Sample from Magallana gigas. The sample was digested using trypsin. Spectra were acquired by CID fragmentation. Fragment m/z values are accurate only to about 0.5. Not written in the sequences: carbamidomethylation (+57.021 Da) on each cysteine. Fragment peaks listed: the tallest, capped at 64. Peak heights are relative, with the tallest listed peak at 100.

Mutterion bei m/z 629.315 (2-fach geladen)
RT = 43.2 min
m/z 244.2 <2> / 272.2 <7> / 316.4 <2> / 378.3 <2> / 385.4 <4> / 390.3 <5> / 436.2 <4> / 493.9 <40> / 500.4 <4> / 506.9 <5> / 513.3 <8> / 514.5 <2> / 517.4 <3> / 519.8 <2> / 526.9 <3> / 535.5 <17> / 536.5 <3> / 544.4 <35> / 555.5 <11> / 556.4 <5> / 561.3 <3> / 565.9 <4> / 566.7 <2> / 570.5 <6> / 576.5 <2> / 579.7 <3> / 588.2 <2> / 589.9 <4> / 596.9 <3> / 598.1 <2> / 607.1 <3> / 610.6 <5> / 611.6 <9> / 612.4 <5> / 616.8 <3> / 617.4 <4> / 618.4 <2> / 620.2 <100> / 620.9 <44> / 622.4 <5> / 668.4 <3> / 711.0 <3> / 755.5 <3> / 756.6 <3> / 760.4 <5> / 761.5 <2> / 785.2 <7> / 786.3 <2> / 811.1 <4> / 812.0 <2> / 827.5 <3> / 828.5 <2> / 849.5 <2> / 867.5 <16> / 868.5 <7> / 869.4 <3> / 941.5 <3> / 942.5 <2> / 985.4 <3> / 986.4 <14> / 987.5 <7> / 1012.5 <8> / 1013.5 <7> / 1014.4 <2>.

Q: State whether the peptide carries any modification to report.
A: No, there is none to report.

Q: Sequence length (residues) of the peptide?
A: 12 residues in total.

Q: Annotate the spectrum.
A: b3 (272.2) | y9^2 (493.9) | y5-17 (500.4) | y5 (517.4) | y10-18^2 (535.5) | y10^2 (544.4) | b6 (555.5) | b6 isotope (556.4) | parent-18^2 (620.2) | y7 (760.4) | y7 isotope (761.5) | y9 (986.4) | y9 isotope (987.5)

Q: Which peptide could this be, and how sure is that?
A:
* VATPEGWQQGGK | confident